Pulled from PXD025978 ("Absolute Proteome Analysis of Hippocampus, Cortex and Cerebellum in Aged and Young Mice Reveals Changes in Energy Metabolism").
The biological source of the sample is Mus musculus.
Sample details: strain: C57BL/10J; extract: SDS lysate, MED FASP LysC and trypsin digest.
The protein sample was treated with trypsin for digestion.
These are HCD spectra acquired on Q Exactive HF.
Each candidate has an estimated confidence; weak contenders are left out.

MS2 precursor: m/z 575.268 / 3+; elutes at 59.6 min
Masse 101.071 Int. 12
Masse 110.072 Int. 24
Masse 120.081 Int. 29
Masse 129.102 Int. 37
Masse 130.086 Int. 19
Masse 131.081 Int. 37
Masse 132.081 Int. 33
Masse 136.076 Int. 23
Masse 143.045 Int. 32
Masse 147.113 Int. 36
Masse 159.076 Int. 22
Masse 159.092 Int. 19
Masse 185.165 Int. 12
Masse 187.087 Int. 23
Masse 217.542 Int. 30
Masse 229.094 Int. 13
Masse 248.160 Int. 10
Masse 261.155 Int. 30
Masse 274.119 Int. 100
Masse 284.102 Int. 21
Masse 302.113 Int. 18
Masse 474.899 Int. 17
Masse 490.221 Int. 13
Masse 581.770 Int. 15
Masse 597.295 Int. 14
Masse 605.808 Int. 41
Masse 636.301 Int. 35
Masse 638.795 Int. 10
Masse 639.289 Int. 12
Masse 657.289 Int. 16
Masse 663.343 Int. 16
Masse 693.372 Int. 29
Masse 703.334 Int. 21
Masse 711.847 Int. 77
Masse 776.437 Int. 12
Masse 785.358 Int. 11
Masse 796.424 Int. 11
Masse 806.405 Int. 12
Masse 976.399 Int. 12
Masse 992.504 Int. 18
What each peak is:
m/z 110.072: immonium H
m/z 129.102: y1-H2O
m/z 130.086: y1-NH3
m/z 131.081: y2 2+
m/z 147.113: y1
m/z 159.092: immonium W
m/z 261.155: y2
m/z 274.119: a2
m/z 284.102: b2-H2O
m/z 302.113: b2
m/z 474.899: y12 3+
m/z 490.221: y4
m/z 597.295: y10-NH3 2+
m/z 605.808: y10 2+
m/z 703.334: y12-NH3 2+
m/z 711.847: y12 2+
Possible sequences:
#1 DWPDARGIWHNDNK: probable
Mods: none
Molecular formula: C76H106N24O23
Theoretical neutral mass: 1722.7863 Da
Intensity explained: 54%
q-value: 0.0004
Observed mass: 1722.782 Da
Residues the ladder does not order: D1-W2, P3-D4, A5-H10, N11-D12